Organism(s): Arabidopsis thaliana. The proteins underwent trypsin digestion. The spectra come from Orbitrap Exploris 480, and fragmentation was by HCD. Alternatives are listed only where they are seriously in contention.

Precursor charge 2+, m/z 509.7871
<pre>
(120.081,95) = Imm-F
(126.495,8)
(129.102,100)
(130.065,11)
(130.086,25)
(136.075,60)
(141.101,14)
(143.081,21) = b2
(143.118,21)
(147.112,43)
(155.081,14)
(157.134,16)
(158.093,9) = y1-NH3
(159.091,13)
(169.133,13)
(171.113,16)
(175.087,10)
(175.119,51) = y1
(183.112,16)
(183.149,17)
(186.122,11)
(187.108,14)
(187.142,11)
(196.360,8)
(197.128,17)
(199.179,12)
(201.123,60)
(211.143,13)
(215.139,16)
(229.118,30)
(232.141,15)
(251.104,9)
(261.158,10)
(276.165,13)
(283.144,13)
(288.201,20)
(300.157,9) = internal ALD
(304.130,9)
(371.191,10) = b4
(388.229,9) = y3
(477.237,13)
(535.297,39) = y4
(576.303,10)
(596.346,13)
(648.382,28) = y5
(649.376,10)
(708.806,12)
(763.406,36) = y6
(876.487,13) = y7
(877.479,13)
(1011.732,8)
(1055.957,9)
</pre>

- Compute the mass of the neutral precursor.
  1017.560 Da, found by subtracting 1.00728 from the m/z and multiplying the difference by 2.

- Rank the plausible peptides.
  AALDIFVNR
Confidence in the match: 99%
Also possible: n/a

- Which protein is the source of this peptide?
  Sorting nexin 1 (SNX1, Q9FG38), residues 111 to 119 (other genes whose proteins hold it: 1).

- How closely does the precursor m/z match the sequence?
  The m/z calculates to 509.7876, so the error is -1.1 ppm.

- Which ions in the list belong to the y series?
  y1, y3, y4, y5, y6 and y7.

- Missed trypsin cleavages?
  Zero missed sites.